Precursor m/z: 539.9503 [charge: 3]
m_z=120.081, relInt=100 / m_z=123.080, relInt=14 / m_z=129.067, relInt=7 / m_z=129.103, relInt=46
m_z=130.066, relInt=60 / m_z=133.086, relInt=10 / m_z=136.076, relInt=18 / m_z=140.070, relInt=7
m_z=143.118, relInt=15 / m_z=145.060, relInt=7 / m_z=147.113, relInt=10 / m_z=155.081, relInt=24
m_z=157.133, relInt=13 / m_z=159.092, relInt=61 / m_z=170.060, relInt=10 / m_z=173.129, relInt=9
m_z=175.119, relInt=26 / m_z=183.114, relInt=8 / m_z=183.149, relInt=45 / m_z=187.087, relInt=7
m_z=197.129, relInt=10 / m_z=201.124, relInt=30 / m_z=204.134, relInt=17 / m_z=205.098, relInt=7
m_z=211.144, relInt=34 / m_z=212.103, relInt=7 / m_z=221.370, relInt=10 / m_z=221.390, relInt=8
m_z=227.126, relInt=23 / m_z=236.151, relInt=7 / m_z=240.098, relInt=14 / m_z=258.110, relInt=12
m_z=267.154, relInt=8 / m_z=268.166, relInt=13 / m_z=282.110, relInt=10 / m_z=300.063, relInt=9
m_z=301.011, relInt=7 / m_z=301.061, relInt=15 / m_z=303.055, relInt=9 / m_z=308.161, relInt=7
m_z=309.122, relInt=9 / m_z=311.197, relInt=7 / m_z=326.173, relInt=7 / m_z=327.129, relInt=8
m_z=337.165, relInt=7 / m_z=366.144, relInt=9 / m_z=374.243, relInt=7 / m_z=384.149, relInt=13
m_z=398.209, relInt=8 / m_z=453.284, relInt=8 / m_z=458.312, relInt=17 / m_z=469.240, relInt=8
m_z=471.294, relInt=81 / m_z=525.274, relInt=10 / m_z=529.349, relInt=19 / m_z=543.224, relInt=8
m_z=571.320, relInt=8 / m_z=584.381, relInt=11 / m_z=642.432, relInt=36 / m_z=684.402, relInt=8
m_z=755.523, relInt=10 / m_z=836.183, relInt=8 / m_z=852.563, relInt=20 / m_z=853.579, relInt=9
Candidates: {"EQSGIWEGFIPGIGK": "good, 90%"}
Chemical formula: C75H112N18O22 | Theoretical neutral mass: 1616.8199 Da | Bond coverage: 6 of 14 | Protein's organism: Nitrospira moscoviensis
Peak identities: 120.081 [imm. F], 471.294 [y5], 159.092 [imm. W], 129.103 [y1-H2O], 204.134 [y2], 240.098 [b2-H2O], 268.166 [internal-IPG], 384.149 [b4-H2O], 258.110 [b2], 584.381 [y6], 147.113 [y1], 327.129 [b3-H2O], 374.243 [y4], 236.151 [y5²⁺]
Further peaks fit a co-eluting peptide: EVPLLALIGR (2+, m/z 540.85): 175.119 [y1], 326.173 [b3], 458.312 [y4], 529.349 [y5], 642.432 [y6]

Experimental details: Taxon: Nitrospira moscoviensis. Experimental condition: strain: M-1; genome: NZ_CP011801.1; material: cells; medium: NOB mineral salts medium with nitrite; setting: membrane bioreactor, steady state; extract: membrane protein fraction (DDM solubilised). For digestion, trypsin was used. The data come from Q Exactive.